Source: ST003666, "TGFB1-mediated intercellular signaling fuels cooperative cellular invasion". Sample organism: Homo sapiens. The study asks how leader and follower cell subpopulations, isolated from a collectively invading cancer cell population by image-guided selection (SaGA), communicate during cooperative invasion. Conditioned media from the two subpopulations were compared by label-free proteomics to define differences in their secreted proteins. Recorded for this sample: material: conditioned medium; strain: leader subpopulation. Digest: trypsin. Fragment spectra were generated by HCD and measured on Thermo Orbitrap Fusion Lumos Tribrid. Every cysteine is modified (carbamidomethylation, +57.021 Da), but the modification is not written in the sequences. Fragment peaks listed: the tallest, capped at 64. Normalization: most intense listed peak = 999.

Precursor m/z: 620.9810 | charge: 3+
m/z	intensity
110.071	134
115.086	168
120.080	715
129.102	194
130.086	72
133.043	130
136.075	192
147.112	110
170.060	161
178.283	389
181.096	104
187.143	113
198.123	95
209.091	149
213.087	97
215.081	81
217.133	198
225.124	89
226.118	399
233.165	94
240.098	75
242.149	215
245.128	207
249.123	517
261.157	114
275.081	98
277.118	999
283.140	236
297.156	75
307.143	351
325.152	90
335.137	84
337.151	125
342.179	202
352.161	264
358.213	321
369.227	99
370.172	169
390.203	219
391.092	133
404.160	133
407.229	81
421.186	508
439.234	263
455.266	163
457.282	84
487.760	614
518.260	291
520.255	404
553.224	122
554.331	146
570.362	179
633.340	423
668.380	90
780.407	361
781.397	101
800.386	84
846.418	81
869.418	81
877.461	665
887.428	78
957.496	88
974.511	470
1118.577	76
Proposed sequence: FEIQPQGSPPFLVNCK
How sure: 0.99
Calculated mass: 1859.9240 Da | Precursor mass error: -1.5 ppm | Explained intensity: 77% | Bonds covered: 13 of 15 | From protein: Angiopoietin-related protein 4 (ANGPTL4, Q9BY76) | Precursor neutral mass: 1859.921 Da | Cleavage: one end was not made by the enzyme | Residues the ladder does not order: F1-E2, P5-Q6
Fragment ions: Imm-F at 120.080, y1-H2O at 129.102, y1-NH3 at 130.086, Imm-C(cam) at 133.043, y1 at 147.112, int(QP-CO) at 198.123, int(PF-CO) at 217.133, int(QP) at 226.118, int(FL-CO) at 233.165, int(IQ) at 242.149, int(PF) at 245.128, a2 at 249.123, int(FL) at 261.157, int(NC) at 275.081, b2 at 277.118, int(PQG) at 283.140, y2 at 307.143, int(PPF) at 342.179, int(PFL) at 358.213, int(PQGS) at 370.172, b3 at 390.203, y3-NH3 at 404.160, y3 at 421.186, y7 2+ at 439.234, int(PPFL) at 455.266, int(PFLV) at 457.282, y8 2+ at 487.760, b4 at 518.260, y4 at 520.255, int(PPFLV) at 554.331, y5 at 633.340, int(PPFLVN) at 668.380, y6 at 780.407, b7 at 800.386, b8-H2O at 869.418, y7 at 877.461, b8 at 887.428, y8-NH3 at 957.496, y8 at 974.511, y10 at 1118.577